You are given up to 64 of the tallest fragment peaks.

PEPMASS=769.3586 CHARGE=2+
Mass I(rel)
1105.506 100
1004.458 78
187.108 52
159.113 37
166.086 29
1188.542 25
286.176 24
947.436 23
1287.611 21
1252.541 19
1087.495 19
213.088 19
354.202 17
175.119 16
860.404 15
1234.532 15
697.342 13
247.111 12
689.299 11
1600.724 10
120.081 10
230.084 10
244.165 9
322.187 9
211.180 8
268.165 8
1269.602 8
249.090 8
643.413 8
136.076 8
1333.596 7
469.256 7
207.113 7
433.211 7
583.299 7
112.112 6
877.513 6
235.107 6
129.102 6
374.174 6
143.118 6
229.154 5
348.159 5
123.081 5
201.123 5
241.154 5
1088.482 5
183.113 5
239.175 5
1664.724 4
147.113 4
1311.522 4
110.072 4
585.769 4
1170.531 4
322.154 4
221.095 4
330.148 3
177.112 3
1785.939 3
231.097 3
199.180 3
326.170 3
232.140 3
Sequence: SVVM[Oxidation]TGSYNNFFR (99%)
Mods: oxidation on M4
Elemental formula: C68H100N18O21S
Theoretical neutral mass: 1536.7031 Da
Intensity explained: 69%
Protein match: Serine/threonine-protein phosphatase 2A 55 kDa regulatory subunit B alpha isoform (PPP2R2A, P63151)
Protein's organism: Homo sapiens
Neutral mass: 1536.703 Da
Cleavage: one end was not made by the enzyme
Residues the ladder does not order: S1-V2
Matched peaks: 175.119: y1, 322.187: y2, 469.256: y3, 583.299: y4, 697.342: y5, 860.404: y6, 947.436: y7, 1004.458: y8, 1105.506: y9, 1252.541: y10, 187.108: b2, 286.176: b3, 433.211: b4, 1087.495: y9-H2O, 1088.482: y9-NH3, 1188.542: y10-CH4SO, 1234.532: y10-H2O, 1287.611: y11-CH4SO, 1333.596: y11-H2O, 268.165: b3-H2O, 159.113: a2, 221.095: M[Oxidation]T-CO internal, 247.111: VM[Oxidation] internal, 249.090: M[Oxidation]T internal, 330.148: VM[Oxidation]T-H2O internal, 348.159: VM[Oxidation]T internal, 120.081: imm F, 136.076: imm Y

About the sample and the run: The specimen is from Homo sapiens. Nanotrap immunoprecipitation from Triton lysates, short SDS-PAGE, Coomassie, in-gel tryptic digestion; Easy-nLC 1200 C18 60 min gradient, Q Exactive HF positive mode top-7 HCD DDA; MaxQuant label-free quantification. Recorded for this sample: strain: U2OS; material: cell lysate pull-down (bound fraction); extract: nanotrap immunoprecipitation. Enzyme: trypsin. The instrument was Q Exactive HF. Fragment m/z values are singly charged equivalents where a charge could be assigned, and as recorded otherwise.